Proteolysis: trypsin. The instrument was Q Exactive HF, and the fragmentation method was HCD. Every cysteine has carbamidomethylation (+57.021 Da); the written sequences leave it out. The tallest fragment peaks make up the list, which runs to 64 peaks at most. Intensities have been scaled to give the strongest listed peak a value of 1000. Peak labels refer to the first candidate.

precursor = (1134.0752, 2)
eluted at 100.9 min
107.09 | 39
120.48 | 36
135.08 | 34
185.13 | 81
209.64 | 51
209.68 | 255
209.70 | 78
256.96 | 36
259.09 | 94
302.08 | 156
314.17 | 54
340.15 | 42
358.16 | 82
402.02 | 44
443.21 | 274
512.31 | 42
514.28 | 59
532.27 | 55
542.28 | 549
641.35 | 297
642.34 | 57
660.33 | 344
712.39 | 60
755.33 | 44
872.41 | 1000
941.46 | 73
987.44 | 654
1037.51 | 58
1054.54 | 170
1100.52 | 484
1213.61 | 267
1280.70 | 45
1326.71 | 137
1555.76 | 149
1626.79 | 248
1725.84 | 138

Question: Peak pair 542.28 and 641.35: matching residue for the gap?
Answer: The gap is 99.07, which matches valine (V), residue mass 99.07.

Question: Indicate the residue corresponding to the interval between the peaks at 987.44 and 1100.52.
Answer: That is a gap of 113.08, so it matches leucine or isoleucine (L/I) (residue mass 113.08).

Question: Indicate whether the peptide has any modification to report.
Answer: None to report.

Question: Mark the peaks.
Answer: b2 (185.13), internal EE (259.09), b3 (314.17), y3-H2O (358.16), b4 (443.21), y4 (532.27), b5 (542.28), b6 (641.35), y5 (660.33), b7 (712.39), internal PDQREE (755.33), y7 (872.41), b9 (941.46), y8 (987.44), b10-NH3 (1037.51), b10 (1054.54), y9 (1100.52), y10 (1213.61), b12 (1280.70), y11 (1326.71), y13 (1555.76), y14 (1626.79), y15 (1725.84)

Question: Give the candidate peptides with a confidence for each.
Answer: ALEEVVANDLIIDPDQREEV
Conf.: 99%
Not ruled out: nothing close

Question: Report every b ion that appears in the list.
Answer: b2, b3, b4, b5, b6, b7, b9, b10 and b12.